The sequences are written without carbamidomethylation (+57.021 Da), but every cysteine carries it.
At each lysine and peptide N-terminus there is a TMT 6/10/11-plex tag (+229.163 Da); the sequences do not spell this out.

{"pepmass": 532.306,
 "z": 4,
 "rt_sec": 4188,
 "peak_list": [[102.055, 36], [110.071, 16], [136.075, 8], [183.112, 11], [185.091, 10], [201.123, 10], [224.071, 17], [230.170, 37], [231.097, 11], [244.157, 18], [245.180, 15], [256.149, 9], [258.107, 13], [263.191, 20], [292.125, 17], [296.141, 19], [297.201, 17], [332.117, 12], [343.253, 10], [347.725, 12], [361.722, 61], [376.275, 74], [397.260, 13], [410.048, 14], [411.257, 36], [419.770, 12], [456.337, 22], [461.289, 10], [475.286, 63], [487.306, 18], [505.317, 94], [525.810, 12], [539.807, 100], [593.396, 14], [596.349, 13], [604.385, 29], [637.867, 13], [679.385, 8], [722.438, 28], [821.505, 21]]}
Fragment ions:
102.06,Imm-E
110.07,Imm-H
230.17,tag ion
231.10,TE internal
244.16,y2-H2O^2+
258.11,QE internal
297.20,b3^2+
343.25,b1
361.72,b4^2+
376.28,y1
411.26,b5^2+
456.34,b2
475.29,b6^2+
487.31,y2-H2O
505.32,y2
539.81,b7^2+
593.40,b3
596.35,b8^2+
604.39,y3
637.87,b9-H2O^2+
722.44,b4
821.51,b5
Candidate peptides:
#1 LLHEVQELTTEVEK (99%)
Theoretical neutral mass: 2125.2036 Da | Intensity explained: 77% | From protein: Dynactin subunit 2 (Dctn2, Q99KJ8) | Location: 106-119 | Taxon: Mus musculus | Measured neutral mass: 2125.195 Da

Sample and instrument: This one is from Mus musculus. Experimental condition: material: CD4+ T cell blasts; extract: streptavidin affinity purification; mixed: p110δ-AviTag vs control pull-down, unstimulated vs TCR-stimulated. The protease used was trypsin. MS instrument: Q Exactive Plus | fragmentation: HCD.